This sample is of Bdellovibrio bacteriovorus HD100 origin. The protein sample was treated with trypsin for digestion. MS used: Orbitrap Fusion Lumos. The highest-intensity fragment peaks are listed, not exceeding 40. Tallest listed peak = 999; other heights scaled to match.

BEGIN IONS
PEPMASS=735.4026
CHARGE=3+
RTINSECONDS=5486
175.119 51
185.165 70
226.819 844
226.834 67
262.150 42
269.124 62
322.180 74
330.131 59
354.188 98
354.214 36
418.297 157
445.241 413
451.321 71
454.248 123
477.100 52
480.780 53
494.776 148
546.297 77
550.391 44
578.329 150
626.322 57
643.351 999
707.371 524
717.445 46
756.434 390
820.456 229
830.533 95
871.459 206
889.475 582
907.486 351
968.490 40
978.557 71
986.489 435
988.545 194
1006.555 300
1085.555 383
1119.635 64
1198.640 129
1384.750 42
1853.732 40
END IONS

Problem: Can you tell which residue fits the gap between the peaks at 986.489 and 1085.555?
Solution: Gap: 99.066 | Match: valine (V) | Residue mass: 99.068

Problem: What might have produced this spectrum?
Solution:
1) [+304.2071]-LC[+57.0215]ELSVIVDDLPGNLSR: 99%

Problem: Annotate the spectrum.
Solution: y1 175.119, y2 262.150, internal PGN 269.124, y6^2 322.180, internal VDD 330.131, b1 418.297, y5 546.297, b2 578.329, y6-17 626.322, y6 643.351, b3 707.371, y7 756.434, b4 820.456, y8 871.459, b5-18 889.475, b5 907.486, a6 978.557, y9 986.489, b6-18 988.545, b6 1006.555, y10 1085.555, b7 1119.635, y11 1198.640, y13 1384.750

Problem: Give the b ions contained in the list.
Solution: b1, b2, b3, b4, b5, b6 and b7.

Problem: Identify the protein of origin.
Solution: Threonine ammonia-lyase (ilvA, Q6MP14), residues 326 to 342.

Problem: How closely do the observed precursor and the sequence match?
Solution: Calc. m/z 735.4020, error +0.8 ppm.